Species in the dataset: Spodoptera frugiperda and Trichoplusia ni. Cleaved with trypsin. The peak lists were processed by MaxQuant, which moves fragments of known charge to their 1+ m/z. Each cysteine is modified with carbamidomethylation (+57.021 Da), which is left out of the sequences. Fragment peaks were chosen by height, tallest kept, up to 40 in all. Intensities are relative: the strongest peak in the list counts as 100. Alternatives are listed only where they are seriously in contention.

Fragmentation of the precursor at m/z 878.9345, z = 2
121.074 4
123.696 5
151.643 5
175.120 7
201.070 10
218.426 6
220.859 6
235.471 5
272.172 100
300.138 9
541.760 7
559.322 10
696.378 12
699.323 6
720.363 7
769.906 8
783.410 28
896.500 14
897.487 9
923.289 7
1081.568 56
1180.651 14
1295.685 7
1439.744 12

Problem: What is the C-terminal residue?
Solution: K = lysine.

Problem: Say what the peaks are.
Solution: 201.070 = b2-H2O, 300.138 = b3-H2O, 559.322 = y5, 696.378 = y6, 720.363 = y14 2+, 769.906 = y15 2+, 783.410 = y7, 896.500 = y8, 1081.568 = y10, 1180.651 = y11, 1295.685 = y12, 1439.744 = y14

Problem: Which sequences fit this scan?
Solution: MSVGSDVGQISHGLQNK
Confidence: high, 99%

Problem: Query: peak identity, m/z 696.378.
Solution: m/z 696.378 is identified as y6, representing the last 6 residues (HGLQNK), charge 1+.

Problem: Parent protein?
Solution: [histone H3]-dimethyl-L-lysine(36) demethylase (LOC113502805, A0A7E5WHS6, Trichoplusia ni), residues 616 to 632.